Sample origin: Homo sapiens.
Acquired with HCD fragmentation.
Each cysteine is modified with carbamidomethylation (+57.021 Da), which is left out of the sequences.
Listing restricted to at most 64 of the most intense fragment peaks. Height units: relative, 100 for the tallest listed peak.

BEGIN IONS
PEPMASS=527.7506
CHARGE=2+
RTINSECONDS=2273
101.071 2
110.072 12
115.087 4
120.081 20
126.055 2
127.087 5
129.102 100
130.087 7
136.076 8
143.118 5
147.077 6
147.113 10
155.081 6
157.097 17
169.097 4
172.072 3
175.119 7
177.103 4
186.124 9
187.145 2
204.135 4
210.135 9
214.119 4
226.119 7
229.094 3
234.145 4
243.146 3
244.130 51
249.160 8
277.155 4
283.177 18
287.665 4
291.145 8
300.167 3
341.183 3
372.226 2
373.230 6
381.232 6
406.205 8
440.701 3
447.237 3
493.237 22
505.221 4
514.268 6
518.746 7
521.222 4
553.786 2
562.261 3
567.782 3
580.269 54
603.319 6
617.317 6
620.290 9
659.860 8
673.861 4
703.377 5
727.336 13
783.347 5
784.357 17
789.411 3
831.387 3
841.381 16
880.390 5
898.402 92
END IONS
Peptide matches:
* (carb)-IGGGFSSSSGR (prob. 99%)
Molecular formula: C42H67N15O17
Calculated monoisotopic mass: 1053.4839 Da
Precursor mass error: +2.6 ppm
Share of listed intensity explained: 58%
Residues the ladder does not order: S8-G10
Assigned peaks: imm(F) = 120.08 | a1 = 129.10 | b1 = 157.10 | internal-GGG = 172.07 | y1 = 175.12 | a2 = 186.12 | b2 = 214.12 | a3 = 243.15 | y4 = 406.21 | y10-H2O²⁺ = 440.70 | y5 = 493.24 | p-H2O²⁺ = 518.75 | b6 = 562.26 | y6 = 580.27 | y7 = 727.34 | y8 = 784.36 | y9 = 841.38 | y10 = 898.40